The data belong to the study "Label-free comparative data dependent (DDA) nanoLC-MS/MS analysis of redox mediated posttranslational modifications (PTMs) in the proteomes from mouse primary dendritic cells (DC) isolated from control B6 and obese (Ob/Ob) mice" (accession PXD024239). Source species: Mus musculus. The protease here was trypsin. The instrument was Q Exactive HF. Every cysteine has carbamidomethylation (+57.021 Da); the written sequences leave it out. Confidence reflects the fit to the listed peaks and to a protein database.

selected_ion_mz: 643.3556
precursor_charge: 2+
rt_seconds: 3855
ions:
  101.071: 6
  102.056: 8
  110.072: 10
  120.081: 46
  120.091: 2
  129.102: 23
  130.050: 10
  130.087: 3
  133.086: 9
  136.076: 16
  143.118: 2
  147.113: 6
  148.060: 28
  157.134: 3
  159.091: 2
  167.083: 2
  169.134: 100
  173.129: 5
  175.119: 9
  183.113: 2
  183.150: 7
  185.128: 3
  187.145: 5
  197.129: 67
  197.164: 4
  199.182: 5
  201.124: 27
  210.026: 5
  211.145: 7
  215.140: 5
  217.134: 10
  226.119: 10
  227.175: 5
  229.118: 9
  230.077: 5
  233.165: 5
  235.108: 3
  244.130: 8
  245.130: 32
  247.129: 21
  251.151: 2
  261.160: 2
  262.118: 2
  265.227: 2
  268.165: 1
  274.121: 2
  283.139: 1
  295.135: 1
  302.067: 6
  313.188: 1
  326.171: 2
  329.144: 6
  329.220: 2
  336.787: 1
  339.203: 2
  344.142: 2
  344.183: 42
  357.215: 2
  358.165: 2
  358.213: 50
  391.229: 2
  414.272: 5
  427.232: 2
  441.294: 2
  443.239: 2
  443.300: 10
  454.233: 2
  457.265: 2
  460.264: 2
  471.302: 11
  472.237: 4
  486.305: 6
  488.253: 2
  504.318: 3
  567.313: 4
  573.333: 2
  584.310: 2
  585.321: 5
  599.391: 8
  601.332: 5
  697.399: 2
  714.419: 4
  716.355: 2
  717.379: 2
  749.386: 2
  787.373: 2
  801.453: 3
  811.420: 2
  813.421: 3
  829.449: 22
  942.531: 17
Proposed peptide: DLDKPFLLPVE
Assignment confidence: 0.99
Precursor mass error: +0.1 ppm | Explained intensity: 38% | Bonds covered: 8 of 10 | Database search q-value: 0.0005 | Protein: Elongation factor Tu, mitochondrial (Tufm, Q8BFR5) | Location: 253-263 | Stretches of unproven order: D1-L2, P5-F6
Annotated peaks: 102.056 [immonium E] | 120.081 [immonium F] | 130.050 [y1-H2O] | 148.060 [y1] | 201.124 [a2] | 229.118 [b2] | 247.129 [y2] | 326.171 [y3-H2O] | 344.142 [b3] | 344.183 [y3] | 357.215 [int(LDK)] | 358.213 [int(PFL)] | 454.233 [b4-H2O] | 457.265 [y4] | 472.237 [b4] | 486.305 [int(KPFL)] | 488.253 [int(DKPF)] | 716.355 [b6] | 801.453 [a7] | 811.420 [b7-H2O] | 829.449 [b7] | 942.531 [b8]